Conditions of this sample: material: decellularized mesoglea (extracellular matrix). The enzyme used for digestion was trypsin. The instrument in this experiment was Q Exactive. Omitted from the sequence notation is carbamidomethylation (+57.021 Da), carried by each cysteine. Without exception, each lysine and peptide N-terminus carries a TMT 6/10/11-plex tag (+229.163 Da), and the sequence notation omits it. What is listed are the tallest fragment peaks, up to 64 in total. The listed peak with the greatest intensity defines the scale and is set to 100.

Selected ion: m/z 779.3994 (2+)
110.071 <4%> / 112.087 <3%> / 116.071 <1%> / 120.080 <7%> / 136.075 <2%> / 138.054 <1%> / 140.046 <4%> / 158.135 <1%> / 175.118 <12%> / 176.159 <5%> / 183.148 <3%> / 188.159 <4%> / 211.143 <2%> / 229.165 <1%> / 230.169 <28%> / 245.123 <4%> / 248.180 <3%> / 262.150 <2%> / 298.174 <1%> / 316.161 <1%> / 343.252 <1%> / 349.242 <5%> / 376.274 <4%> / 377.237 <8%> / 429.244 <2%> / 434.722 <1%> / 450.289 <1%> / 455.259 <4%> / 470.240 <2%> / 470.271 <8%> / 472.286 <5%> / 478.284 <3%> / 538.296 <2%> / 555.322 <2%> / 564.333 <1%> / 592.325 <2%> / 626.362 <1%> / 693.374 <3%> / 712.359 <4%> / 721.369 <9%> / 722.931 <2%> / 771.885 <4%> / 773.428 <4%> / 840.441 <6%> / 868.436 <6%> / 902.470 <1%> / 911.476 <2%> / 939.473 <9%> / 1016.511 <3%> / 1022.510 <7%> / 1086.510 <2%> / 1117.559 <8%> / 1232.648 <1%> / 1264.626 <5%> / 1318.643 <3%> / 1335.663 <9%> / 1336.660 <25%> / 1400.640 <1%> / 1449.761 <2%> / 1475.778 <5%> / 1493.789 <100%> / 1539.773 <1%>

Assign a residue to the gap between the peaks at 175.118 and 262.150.
The residue mass of serine (S) is 87.032, which matches the gap of 87.032.

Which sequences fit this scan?
* FTNEFAM(ox)PLSR: 99%

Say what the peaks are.
y1: 175.118
y2: 262.150
y4: 472.286
b1: 377.237
b2: 478.284
b3: 592.325
b4: 721.369
b5: 868.436
b6: 939.473
b7: 1086.510
y2-NH3: 245.123
y4-NH3: 455.259
y5-CH4SO: 555.322
y6-CH4SO: 626.362
y7-CH4SO: 773.428
y8-CH4SO: 902.470
y9-CH4SO: 1016.511
y10-CH4SO: 1117.559
b7-CH4SO: 1022.510
b9-CH4SO: 1232.648
a1: 349.242
a2: 450.289
a3: 564.333
a4: 693.374
a5: 840.441
a6: 911.476
int PLS: 298.174
imm R-NH3: 112.087
imm F: 120.080
whole tag: 230.169

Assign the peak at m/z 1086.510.
Ion: b7. m/z: 1086.510. Corresponds to the first 7 residues (FTNEFAM), charge 1+.

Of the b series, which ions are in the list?
b1, b2, b3, b4, b5, b6 and b7.

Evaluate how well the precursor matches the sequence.
Theory gives m/z 779.4003; the error is then -1.1 ppm.

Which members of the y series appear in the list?
y1, y2 and y4.